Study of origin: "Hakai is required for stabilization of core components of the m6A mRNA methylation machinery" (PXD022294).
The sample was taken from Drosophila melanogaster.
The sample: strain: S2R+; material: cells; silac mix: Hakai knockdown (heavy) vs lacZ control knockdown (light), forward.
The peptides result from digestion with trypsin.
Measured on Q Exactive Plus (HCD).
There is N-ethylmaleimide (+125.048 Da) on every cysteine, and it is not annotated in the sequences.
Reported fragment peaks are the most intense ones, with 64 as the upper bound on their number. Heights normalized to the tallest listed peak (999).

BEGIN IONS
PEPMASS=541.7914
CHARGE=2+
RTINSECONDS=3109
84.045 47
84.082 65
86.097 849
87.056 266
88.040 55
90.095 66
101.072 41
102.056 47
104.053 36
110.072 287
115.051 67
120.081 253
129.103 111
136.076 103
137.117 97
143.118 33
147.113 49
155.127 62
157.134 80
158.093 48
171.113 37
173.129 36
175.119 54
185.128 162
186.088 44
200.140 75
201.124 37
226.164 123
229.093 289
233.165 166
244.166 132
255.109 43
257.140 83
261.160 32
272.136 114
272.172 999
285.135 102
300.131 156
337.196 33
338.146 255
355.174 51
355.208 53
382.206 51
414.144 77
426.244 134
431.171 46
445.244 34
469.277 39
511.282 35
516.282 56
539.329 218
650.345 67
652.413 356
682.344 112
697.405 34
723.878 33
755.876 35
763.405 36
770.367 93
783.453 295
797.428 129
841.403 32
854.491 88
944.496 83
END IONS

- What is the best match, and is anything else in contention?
  GGNAMIIAEAK(+8) [almost certain]

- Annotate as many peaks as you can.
  E-18 immonium at 84.045, L/I immonium at 86.097, a2 at 87.056, E immonium at 102.056, M immonium at 104.053, b2 at 115.051, y1-18 at 137.117, y1 at 155.127, internal-IA-28 at 157.134, internal-NA-28 at 158.093, internal-IA at 185.128, internal-NA at 186.088, y2 at 226.164, b3 at 229.093, y5-18^2+ at 261.160, a4 at 272.136, b4 at 300.131, y3-18 at 337.196, y3 at 355.208, b5-17 at 414.144, y4 at 426.244, b5 at 431.171, y5 at 539.329, y6 at 652.413, y7 at 783.453, y8 at 854.491

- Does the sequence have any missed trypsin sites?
  Zero missed sites.